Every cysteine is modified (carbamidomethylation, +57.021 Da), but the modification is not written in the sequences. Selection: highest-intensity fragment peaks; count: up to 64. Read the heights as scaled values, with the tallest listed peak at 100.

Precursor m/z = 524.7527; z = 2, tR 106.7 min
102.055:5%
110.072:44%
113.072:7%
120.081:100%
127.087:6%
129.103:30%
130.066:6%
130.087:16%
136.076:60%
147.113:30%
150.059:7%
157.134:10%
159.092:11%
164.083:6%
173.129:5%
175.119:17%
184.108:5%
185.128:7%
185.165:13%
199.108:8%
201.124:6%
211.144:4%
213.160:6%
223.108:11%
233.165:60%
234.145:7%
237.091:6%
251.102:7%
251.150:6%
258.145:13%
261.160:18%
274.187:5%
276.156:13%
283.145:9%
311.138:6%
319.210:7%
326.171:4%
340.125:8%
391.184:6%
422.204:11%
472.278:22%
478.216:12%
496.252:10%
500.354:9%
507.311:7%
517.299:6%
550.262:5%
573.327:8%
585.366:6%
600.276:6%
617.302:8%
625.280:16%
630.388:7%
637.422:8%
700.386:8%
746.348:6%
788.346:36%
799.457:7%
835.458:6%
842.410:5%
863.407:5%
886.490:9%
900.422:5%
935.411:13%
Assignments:
E immonium	102.055
F immonium	120.081
y(1)-H2O	129.103
y(1)-NH3	130.087
Y immonium	136.076
y(1)	147.113
a(2)	233.165
y(2)-H2O	258.145
b(2)	261.160
y(2)	276.156
int FY-CO	283.145
int FY	311.138
y(3)	391.184
y(4)	478.216
y(5)	625.280
y(6)	788.346
y(7)	935.411
Interpretation: LFYFSDEK
ID confidence: high
PTMs: none | Calculated monoisotopic mass: 1047.4913 Da | Mass error: -0.4 ppm | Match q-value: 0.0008 | Residues the ladder does not order: none

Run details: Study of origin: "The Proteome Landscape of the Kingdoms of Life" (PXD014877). The sample: organism: Gallus gallus; fraction: high-pH fraction 7. Cleaved with trypsin. Acquisition details: instrument Q Exactive, fragmentation HCD.